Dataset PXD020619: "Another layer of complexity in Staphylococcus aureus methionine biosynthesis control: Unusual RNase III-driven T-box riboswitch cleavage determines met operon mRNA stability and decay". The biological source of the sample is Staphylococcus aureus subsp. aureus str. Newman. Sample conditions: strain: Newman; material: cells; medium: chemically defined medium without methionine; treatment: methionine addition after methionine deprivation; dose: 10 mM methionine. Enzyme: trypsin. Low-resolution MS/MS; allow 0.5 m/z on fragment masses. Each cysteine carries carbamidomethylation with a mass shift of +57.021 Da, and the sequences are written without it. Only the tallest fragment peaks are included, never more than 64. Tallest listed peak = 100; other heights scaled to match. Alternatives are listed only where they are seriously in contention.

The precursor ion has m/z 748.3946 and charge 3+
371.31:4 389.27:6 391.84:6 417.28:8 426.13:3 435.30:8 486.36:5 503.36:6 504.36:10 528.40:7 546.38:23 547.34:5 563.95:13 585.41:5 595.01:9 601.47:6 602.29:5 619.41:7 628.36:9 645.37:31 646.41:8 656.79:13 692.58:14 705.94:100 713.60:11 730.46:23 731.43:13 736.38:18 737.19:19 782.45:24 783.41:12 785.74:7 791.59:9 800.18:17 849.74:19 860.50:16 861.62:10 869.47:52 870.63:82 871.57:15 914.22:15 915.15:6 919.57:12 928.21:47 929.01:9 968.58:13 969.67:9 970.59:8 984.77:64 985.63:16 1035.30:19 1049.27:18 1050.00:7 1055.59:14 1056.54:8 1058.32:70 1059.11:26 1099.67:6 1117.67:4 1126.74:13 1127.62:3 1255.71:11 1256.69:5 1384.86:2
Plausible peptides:
- KFIDNELKEASVSHVEIER [99%]
Precursor mass error: +1.2 ppm | Matched intensity: 80% | Cleavages seen: 15 of 18 | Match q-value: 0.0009 | Precursor neutral mass: 2242.162 Da | Stretches of unproven order: N5-L7, I17-E18
Ions assigned: b3-18 = 371.31, b3 = 389.27, y6^2 = 391.84, y3 = 417.28, y7^2 = 435.30, b4-18 = 486.36, b4 = 504.36, y4 = 546.38, y4 13C = 547.34, y10^2 = 563.95, b10^2 = 595.01, y11^2 or y5-17 = 628.36, y5 = 645.37, y5 13C = 646.41, y17^3 = 656.79, y12^2 = 692.58, y18^3 = 705.94, b6-17 = 730.46, y6 = 782.45, y6 13C = 783.41, b14^2 = 800.18, b15^2 = 849.74, b7 = 860.50, b7 13C = 861.62, y7 = 869.47, y15^2 = 870.63, b16^2 = 914.22, y16^2 = 928.21, y8 = 968.58, y8 13C = 969.67, y17^2 = 984.77, b18^2 = 1035.30, y18-18^2 = 1049.27, y9 = 1055.59, y9 13C = 1056.54, y18^2 = 1058.32, b9-18 = 1099.67, b9 = 1117.67, y10 = 1126.74, y10 13C = 1127.62, y11 = 1255.71, y11 13C = 1256.69